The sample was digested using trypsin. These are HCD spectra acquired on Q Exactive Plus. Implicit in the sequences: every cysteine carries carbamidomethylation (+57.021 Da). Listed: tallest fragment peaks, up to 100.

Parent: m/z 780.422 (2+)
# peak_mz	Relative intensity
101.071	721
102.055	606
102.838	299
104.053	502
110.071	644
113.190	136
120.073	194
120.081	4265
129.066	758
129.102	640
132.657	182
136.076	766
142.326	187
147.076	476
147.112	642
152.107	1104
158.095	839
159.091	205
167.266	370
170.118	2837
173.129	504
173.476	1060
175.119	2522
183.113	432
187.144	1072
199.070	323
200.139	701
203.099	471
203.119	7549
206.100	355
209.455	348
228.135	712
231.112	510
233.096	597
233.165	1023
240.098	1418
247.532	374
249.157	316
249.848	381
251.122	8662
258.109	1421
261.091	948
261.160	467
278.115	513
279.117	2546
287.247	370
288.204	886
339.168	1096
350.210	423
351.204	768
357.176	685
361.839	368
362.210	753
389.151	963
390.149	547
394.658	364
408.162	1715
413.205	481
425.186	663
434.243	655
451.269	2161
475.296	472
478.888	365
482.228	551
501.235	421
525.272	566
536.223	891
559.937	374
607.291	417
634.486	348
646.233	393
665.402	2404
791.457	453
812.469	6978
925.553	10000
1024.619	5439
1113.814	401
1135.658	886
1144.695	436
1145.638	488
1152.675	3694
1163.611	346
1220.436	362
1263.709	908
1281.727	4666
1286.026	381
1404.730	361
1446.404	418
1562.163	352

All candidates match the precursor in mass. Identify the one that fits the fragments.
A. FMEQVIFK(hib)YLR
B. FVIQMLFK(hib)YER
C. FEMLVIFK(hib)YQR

Pick A, FMEQVIFK(hib)YLR.

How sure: high
Interpreted peaks:
175.119,y(1) +R
288.204,y(2) +L
451.269,y(3) +Y
665.402,y(4) +K(hib)
812.469,y(5) +F
925.553,y(6) +I
1024.619,y(7) +V
1152.675,y(8) +Q
1281.727,y(9) +E
279.117,b(2) +FM
408.162,b(3) +E
536.223,b(4) +Q
158.095,y(1)-NH3
434.243,y(3)-NH3
1135.658,y(8)-NH3
1263.709,y(9)-H2O
390.149,b(3)-H2O
251.122,a(2)
200.139,internal-QV-CO
228.135,internal-QV
233.096,internal-ME-CO
233.165,internal-IF-CO
240.098,internal-EQ-H2O
258.109,internal-EQ
261.091,internal-ME
261.160,internal-IF
339.168,internal-EQV-H2O
357.176,internal-EQV
362.210,internal-FK(hib)
389.151,internal-MEQ
475.296,internal-IFK(hib)
525.272,internal-FK(hib)Y
101.071,Q immonium
102.055,E immonium
104.053,M immonium
120.081,F immonium
136.076,Y immonium